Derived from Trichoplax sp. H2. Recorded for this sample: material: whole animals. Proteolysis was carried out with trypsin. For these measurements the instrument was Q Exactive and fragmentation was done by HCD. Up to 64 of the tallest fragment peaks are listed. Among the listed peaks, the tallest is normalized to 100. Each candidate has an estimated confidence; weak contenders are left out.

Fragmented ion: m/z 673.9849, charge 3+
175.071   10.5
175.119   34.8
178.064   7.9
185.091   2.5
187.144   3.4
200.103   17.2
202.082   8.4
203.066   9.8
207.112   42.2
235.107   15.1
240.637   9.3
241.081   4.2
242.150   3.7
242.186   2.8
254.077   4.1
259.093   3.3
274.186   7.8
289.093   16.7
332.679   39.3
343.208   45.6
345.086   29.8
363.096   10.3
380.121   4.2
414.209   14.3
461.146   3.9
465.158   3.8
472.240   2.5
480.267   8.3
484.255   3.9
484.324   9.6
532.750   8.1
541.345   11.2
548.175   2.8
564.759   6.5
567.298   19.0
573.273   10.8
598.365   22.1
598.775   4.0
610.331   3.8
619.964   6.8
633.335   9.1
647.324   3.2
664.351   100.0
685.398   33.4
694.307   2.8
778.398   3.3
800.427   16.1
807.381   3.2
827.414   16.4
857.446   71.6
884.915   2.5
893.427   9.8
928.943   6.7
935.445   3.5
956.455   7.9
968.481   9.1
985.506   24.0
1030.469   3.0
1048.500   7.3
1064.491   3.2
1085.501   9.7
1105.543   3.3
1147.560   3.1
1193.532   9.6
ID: YADDKTLQEEYPSHPAR
Certainty: confident, 99%
Molecular formula: C88H130N24O31; Monoisotopic mass: 2018.9334 Da; Cleavages seen: 13 of 16; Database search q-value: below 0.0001; Protein match: HP domain-containing protein (TRIADDRAFT_54421, B3RRZ6); Order taken from the database: K5-T6, P15-A16
Ions assigned: y6 (664.351) | y3 (343.208) | a2 (207.112) | y6^2 (332.679) | y1 (175.119) | y5 (567.298) | y7 (827.414) | b2 (235.107) | y7^2 (414.209) | y15^2 (893.427) | y9 (1085.501) | b10 (1193.532) | y4^2 (240.637) | y4 (480.267) | b9^2 (532.750) | y8 (956.455) | y16^2 (928.943) | internal EE-H2O (241.081) | y10-NH3^2 (598.775) | b4 (465.158) | internal LQ (242.150) | b8 (935.445) | internal EE (259.093) | y13^2 (778.398) | b9 (1064.491) | b7 (807.381) | y6-NH3 (647.324) | b6 (694.307) | internal PS (185.091) | internal TLQE (472.240) | y15-NH3^2 (884.915)
Apparently also in the isolation window: DSC[Carbamidomethyl]QGDSGGPLVR/2 at m/z 674.30, with b2 (203.066) | y2 (274.186) | b3 (363.096) | y4 (484.324) | y5 (541.345) | b5 (548.175) | y6 (598.365) | y7 (685.398) | y8 (800.427) | y9 (857.446) | y10 (985.506)